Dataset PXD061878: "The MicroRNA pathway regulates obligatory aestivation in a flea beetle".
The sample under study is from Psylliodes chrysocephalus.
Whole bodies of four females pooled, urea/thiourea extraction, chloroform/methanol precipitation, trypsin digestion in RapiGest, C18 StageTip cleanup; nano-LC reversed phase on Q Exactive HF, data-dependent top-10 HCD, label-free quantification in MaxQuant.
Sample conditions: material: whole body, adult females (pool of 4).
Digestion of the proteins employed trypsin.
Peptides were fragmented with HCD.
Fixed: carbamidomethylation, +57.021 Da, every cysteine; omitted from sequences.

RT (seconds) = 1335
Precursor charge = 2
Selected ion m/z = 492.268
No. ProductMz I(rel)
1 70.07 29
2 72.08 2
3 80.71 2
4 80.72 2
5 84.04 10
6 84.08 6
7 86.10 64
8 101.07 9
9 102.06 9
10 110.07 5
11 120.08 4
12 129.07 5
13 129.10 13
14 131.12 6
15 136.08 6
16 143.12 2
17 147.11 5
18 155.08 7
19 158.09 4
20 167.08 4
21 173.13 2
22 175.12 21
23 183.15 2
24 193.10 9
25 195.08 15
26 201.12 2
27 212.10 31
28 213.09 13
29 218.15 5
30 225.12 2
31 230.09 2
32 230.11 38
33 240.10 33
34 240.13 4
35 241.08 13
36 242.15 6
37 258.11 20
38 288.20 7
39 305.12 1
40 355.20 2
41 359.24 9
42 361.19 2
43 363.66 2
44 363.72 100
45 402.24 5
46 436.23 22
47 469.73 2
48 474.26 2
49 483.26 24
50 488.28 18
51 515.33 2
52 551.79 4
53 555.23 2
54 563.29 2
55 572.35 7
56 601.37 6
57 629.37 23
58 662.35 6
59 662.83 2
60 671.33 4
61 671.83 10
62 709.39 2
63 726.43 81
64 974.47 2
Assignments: 175.12 y(1) +R | 288.20 y(2) +I | 402.24 y(3) +N | 515.33 y(4) +L | 572.35 y(5) +G | 629.37 y(6) +G | 726.43 y(7) +P | 363.72 y(7)^2 | 258.11 b(2) +QE | 158.09 y(1)-17 | 709.39 y(7)-17 | 355.20 y(7)-17^2 | 240.10 b(2)-18 | 241.08 b(2)-17 | 101.07 a(1) | 230.11 a(2) | 483.26 parent-18^2 | 155.08 int(PG) | 212.10 int(PGG) | 70.07 imm P | 84.04 imm E-18 | 86.10 imm L/I | 102.06 imm E
Proposed peptides: {"QEPGGLNIR": "almost certain, 99%"}
Modified residues: none; Molecular formula: C41H70N14O14; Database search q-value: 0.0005; Protein: Fatty acid synthase (PSYICH_LOCUS15116, A0A9P0DBQ1); Location: 1357-1365